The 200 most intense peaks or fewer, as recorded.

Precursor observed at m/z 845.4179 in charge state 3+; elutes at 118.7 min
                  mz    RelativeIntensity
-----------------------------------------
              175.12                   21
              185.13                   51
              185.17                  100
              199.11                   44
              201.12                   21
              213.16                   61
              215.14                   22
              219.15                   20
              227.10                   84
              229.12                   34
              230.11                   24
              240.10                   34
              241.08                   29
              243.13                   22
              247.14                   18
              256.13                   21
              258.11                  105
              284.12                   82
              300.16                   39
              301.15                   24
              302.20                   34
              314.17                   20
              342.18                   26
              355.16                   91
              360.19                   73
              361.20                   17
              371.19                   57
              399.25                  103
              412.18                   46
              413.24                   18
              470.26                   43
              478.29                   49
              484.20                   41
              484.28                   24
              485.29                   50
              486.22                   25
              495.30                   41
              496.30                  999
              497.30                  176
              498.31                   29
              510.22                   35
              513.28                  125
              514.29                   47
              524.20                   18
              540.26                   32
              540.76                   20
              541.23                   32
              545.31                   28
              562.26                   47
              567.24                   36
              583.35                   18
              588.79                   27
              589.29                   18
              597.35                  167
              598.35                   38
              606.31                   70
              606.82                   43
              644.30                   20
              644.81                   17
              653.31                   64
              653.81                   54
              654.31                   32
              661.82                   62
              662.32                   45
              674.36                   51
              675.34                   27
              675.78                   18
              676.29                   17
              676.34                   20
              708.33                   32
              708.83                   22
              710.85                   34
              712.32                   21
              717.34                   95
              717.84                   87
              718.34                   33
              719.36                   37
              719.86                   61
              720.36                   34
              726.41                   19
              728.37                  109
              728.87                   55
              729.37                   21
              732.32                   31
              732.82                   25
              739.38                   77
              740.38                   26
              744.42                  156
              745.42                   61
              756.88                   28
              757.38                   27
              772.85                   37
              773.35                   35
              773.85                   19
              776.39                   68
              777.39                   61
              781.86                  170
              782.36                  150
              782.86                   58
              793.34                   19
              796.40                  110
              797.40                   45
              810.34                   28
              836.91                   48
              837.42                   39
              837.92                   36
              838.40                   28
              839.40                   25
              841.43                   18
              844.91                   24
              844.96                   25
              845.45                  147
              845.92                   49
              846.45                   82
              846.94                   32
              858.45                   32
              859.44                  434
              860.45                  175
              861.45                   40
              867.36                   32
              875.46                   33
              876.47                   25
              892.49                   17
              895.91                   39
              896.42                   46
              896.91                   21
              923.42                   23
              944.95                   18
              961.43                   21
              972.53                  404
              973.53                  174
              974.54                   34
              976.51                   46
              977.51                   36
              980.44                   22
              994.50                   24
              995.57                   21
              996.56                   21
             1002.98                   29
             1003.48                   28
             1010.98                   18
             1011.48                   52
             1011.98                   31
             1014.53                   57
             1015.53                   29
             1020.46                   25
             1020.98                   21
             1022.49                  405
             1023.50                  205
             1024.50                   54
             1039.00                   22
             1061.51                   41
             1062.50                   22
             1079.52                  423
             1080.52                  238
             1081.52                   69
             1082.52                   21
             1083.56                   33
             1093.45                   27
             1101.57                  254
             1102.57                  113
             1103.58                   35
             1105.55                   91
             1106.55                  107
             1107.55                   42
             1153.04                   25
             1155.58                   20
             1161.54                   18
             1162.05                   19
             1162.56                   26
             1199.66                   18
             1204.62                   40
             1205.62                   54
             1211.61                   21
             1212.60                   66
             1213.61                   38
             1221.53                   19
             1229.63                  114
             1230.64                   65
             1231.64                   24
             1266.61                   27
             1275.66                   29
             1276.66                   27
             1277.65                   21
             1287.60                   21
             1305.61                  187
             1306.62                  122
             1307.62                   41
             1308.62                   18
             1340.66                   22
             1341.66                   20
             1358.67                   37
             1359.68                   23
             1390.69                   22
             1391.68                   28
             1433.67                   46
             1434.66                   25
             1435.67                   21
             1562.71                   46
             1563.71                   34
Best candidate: VIYHPEGPEGPEQELDFTPPFK[Label:13C(6)15N(2)] - very strong
PTMs: a heavy SILAC label on K22 | Chemical formula: C112[13C]6H168N24[15N]2O36 | Precursor error: +2.5 ppm | Share of listed intensity explained: 78% | Cleavages seen: 16 of 21 | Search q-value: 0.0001 | Observed mass: 2533.232 Da
Interpreted peaks: 302.20 y2, 399.25 y3, 496.30 y4, 597.35 y5, 744.42 y6, 859.44 y7, 972.53 y8, 1101.57 y9, 1229.63 y10, 1358.67 y11, 728.37 y12^2, 756.88 y13^2, 1011.48 y18^2, 1161.54 y20^2, 213.16 b2, 513.28 b4, 739.38 b6, 796.40 b7, 1022.49 b9, 1079.52 b10, 540.26 b10^2, 588.79 b11^2, 1305.61 b12, 653.31 b12^2, 1433.67 b13, 717.34 b13^2, 1562.71 b14, 781.86 b14^2, 838.40 b15^2, 895.91 b16^2, 478.29 y4-H2O, 726.41 y6-H2O, 841.43 y7-H2O, 1083.56 y9-H2O, 1211.61 y10-H2O, 1212.60 y10-NH3, 606.31 y10-H2O^2, 1340.66 y11-H2O, 719.36 y12-H2O^2, 719.86 y12-NH3^2, 1002.98 y18-NH3^2, 1061.51 b10-H2O, 1287.60 b12-H2O, 644.30 b12-H2O^2, 708.33 b13-H2O^2, 772.85 b14-H2O^2, 1010.98 b18-H2O^2, 185.17 a2, 485.29 a4, 994.50 a9, 199.11 internal-TP, 201.12 internal-LD-CO, 215.14 internal-EL-CO, 227.10 internal-PE, 229.12 internal-LD, 230.11 internal-EQ-CO, 240.10 internal-EQ-H2O, 243.13 internal-EL, 258.11 internal-EQ, 284.12 internal-PEG, 342.18 internal-PPF, 355.16 internal-PEQ, 371.19 internal-QEL, 412.18 internal-GPEQ, 484.20 internal-PEQE, 486.22 internal-QELD, 510.22 internal-PEGPE, 567.24 internal-PEGPEG, 712.32 internal-PEQELD, 497.30 y4 13C, 498.31 y4 13C2, 514.29 b4 13C, 540.76 b10^2 13C, 589.29 b11^2 13C, 598.35 y5 13C, 606.82 y10-H2O^2 13C, 644.81 b12-H2O^2 13C, 653.81 b12^2 13C, 654.31 b12^2 13C2, 708.83 b13-H2O^2 13C, 717.84 b13^2 13C, 718.34 b13^2 13C2, 720.36 y12-NH3^2 13C, 728.87 y12^2 13C, 729.37 y12^2 13C2, 740.38 b6 13C, 745.42 y6 13C, 757.38 y13^2 13C, 773.35 b14-H2O^2 13C, 773.85 b14-H2O^2 13C2, 782.36 b14^2 13C, 782.86 b14^2 13C2, 797.40 b7 13C, 860.45 y7 13C, 861.45 y7 13C2, 896.42 b16^2 13C, 896.91 b16^2 13C2, 973.53 y8 13C, 974.54 y8 13C2, 1003.48 y18-NH3^2 13C, 1011.98 y18^2 13C, 1023.50 b9 13C, 1024.50 b9 13C2, 1062.50 b10-H2O 13C, 1080.52 b10 13C, 1081.52 b10 13C2, 1082.52 b10 13C3, 1102.57 y9 13C, 1103.58 y9 13C2, 1162.05 y20^2 13C, 1162.56 y20^2 13C2, 1213.61 y10-NH3 13C, 1230.64 y10 13C, 1231.64 y10 13C2, 1306.62 b12 13C, 1307.62 b12 13C2, 1308.62 b12 13C3, 1341.66 y11-H2O 13C, 1359.68 y11 13C, 1434.66 b13 13C, 1435.67 b13 13C2, 1563.71 b14 13C

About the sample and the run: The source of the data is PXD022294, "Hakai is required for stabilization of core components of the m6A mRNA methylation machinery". The sample derives from Drosophila melanogaster. Experimental condition: strain: S2R+; material: cells; silac mix: Hakai knockdown (heavy) vs lacZ control knockdown (light), forward. Digest: trypsin. Tandem mass spectra were obtained on Q Exactive Plus by means of HCD fragmentation.